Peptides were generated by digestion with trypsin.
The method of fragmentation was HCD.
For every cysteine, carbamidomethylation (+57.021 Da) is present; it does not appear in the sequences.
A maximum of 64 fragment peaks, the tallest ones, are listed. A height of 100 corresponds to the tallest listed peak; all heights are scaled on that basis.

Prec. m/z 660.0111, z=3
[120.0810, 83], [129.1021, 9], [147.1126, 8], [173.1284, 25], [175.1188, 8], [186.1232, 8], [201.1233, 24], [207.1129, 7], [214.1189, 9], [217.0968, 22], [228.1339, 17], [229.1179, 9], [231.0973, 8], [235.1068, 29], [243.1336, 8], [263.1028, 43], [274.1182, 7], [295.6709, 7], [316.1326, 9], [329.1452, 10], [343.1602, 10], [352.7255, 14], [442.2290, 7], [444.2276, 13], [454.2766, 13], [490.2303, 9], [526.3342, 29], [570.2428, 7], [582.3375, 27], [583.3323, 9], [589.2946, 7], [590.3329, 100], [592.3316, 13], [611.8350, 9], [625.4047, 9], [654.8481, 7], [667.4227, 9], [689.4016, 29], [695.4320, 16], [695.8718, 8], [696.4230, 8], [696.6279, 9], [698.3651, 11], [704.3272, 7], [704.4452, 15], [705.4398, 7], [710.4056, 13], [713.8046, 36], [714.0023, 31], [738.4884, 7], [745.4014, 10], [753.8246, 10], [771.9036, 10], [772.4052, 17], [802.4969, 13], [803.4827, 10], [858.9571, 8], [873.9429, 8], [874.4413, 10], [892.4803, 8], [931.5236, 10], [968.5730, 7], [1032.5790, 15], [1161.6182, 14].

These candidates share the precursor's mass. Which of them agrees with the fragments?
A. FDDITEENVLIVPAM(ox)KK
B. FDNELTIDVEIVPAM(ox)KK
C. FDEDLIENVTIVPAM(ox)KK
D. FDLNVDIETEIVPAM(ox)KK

It is D, FDLNVDIETEIVPAM(ox)KK.

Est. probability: 99%
Annotated peaks: {"immonium F": 120.08, "y1-18": 129.10, "y1": 147.11, "a2": 235.11, "b2": 263.10, "y5(2+)": 295.67, "int PAM(ox)": 316.13, "int NVD": 329.15, "int DLN": 343.16, "int DLNV": 442.23, "int PAM(ox)K": 444.23, "b4": 490.23, "y5-64": 526.33, "b5": 589.29, "y5": 590.33, "y6-64": 625.40, "y6": 689.40, "b6": 704.33, "y7-64": 738.49, "y8": 931.52, "y9-64": 968.57, "y9": 1032.58, "y10": 1161.62}